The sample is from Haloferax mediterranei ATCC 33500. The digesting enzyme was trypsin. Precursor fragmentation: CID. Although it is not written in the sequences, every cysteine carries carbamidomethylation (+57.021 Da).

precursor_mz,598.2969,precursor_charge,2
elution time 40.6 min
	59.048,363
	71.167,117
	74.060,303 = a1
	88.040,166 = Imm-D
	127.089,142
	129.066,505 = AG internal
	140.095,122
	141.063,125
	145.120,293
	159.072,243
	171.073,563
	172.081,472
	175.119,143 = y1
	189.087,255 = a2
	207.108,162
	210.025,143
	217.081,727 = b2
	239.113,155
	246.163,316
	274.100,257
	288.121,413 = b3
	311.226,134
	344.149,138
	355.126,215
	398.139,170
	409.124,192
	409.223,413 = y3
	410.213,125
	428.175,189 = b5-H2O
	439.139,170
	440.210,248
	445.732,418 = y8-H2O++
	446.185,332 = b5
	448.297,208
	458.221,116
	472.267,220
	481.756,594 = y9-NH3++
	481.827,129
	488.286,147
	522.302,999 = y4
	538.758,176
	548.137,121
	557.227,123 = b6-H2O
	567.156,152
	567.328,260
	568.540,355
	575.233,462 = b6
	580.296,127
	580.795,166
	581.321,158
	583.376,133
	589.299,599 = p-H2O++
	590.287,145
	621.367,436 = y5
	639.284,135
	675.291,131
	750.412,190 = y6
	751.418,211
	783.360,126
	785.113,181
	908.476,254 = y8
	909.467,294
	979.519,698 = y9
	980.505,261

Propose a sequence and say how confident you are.
TDAGTEVLYAR (confidence 90%)

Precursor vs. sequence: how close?
The mass error is -7.4 ppm, as the calculated m/z is 598.3013.

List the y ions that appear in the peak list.
y1, y3, y4, y5, y6, y8 and y9.

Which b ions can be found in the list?
b2, b3, b5 and b6.

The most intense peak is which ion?
Ion: y4. m/z: 522.302. Corresponds to the last 4 residues (LYAR), charge 1+.